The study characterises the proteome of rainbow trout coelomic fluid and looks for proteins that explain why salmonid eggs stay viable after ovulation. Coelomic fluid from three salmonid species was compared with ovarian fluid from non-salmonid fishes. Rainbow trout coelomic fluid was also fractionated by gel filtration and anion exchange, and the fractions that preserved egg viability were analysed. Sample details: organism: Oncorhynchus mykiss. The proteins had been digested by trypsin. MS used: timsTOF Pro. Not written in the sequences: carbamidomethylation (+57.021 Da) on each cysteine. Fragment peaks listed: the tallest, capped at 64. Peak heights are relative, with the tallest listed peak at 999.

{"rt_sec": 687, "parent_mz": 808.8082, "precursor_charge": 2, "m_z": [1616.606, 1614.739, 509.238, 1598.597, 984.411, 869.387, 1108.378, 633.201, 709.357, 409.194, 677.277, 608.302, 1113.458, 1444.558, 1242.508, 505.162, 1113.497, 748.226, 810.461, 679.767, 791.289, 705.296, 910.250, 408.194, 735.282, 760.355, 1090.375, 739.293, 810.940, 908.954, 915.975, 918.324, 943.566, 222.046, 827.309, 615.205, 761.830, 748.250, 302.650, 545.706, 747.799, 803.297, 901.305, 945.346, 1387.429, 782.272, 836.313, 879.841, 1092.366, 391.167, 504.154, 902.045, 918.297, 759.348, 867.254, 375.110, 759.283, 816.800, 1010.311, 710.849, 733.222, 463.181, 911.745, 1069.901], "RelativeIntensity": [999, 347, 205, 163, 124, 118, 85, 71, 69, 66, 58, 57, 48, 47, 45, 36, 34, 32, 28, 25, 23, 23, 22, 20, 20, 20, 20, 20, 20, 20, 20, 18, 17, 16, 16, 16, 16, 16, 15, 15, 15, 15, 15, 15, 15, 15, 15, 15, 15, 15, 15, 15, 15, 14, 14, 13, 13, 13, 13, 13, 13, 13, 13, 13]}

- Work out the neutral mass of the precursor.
  Taking the proton mass 1.00728 off the m/z and then multiplying by 2 gives 1615.602 Da.

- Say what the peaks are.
  408.19 (y3), 509.24 (y4), 608.30 (y5), 709.36 (y6), 869.39 (y7), 984.41 (y8), 1113.46 (y9), 1242.51 (y10), 1444.56 (y12), 375.11 (b4), 504.15 (b5), 633.20 (b6), 748.23 (b7), 1108.38 (b10), 391.17 (y3-NH3), 1090.38 (b10-H2O), 1616.61 (p)

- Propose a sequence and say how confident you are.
  DGSDEEDCTVTCTK, probability 0.99